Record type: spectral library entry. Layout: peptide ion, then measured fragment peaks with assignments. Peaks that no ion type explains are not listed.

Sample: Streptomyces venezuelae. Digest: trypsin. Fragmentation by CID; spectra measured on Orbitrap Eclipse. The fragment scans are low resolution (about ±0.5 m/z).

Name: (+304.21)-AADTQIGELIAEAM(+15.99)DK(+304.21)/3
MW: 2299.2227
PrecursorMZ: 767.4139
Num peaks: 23
451.38 44 y_1
481.37 16 b_7²⁺
492.84 14 y_6²⁺
545.72 35 b_8²⁺
566.37 29 y_2
602.52 100 b_9²⁺
658.86 69 b_10²⁺
694.72 96 b_11²⁺
713.40 38 y_3
714.43 13 y_3 M+1
755.74 29 y_11²⁺
759.12 12 b_12²⁺
784.59 29 y_4
794.75 38 b_13²⁺
868.06 16 b_14²⁺
904.67 13 b_6
913.50 36 y_5
925.88 24 b_15²⁺
984.53 33 y_6
985.64 16 y_6 M+1
1203.67 22 b_9
1316.78 12 b_10
1387.77 12 b_11
Match confidence: 0.99

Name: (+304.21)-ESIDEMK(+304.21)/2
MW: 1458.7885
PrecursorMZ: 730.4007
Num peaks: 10
451.43 47 y_1
521.39 14 b_2
606.41 18 a_3
634.48 31 b_3
711.45 69 y_3
749.46 100 b_4
826.55 42 y_4
878.49 40 b_5
1009.47 42 b_6
1026.72 72 y_6
Match confidence: 0.99